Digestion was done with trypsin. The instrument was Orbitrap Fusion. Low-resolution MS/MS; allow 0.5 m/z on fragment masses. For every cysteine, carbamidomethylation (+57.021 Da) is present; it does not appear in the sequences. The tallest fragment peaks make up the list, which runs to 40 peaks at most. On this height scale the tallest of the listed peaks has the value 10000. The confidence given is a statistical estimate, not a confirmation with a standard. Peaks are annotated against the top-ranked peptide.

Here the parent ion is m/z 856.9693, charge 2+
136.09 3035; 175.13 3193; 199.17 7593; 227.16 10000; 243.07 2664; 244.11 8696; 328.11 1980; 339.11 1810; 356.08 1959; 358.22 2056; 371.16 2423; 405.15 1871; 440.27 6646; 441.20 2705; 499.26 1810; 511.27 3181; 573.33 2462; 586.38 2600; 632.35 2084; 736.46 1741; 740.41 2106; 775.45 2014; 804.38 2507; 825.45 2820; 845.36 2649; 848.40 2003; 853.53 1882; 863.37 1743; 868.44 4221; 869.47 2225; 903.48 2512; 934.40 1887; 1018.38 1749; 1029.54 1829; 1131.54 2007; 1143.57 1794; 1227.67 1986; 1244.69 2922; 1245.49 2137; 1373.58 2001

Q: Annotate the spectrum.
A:
- 244.11: y2 +PK
- 440.27: y4 +PV
- 511.27: y5 +A
- 868.44: y8 +PFL
- 1143.57: y10 +DC
- 1244.69: y11 +T
- 1373.58: y12 +E
- 227.16: b2 +LL
- 845.36: b7
- 1227.67: y11-NH3
- 199.17: a2
- 441.20: y4 isotope
- 869.47: y8 isotope
- 1245.49: y11 isotope

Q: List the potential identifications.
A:
  LLIETDCPFLAPVPK: 99%

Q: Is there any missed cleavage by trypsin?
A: No missed sites.

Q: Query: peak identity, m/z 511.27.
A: mz=511.27; ion=y5; description=the last 5 residues (APVPK), charge 1+